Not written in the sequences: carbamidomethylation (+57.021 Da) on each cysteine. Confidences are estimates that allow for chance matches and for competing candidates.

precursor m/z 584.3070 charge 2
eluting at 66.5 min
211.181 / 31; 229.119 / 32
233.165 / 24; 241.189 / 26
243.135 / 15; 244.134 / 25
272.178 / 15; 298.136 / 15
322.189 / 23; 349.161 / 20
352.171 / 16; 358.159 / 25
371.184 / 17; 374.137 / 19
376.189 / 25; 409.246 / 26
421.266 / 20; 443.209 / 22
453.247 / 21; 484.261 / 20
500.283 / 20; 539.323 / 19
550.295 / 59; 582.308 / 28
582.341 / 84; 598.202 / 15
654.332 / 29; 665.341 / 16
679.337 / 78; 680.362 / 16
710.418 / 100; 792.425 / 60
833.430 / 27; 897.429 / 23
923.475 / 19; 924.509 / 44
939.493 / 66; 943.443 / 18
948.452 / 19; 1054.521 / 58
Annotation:
ion	m/z
b2	229.119
y2	322.189
internal EEV	358.159
b3	376.189
y4	550.295
y5	679.337
y6	792.425
y7	939.493
y8	1054.521
Peptide candidates:
- IDFLEEVFR (confidence 0.99)
Chemical formula: C55H82N12O16; Calculated monoisotopic mass: 1166.5972 Da; Bond coverage: 6 of 8

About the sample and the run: The biological source of the sample is Arabidopsis thaliana. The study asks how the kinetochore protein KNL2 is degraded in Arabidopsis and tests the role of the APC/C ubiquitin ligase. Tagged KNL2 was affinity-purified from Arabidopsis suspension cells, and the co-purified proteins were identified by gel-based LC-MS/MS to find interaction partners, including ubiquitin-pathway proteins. Sample details: extract: IgG bead affinity purification, in-gel tryptic digest. Digestion was done with trypsin. These spectra were measured on maXis.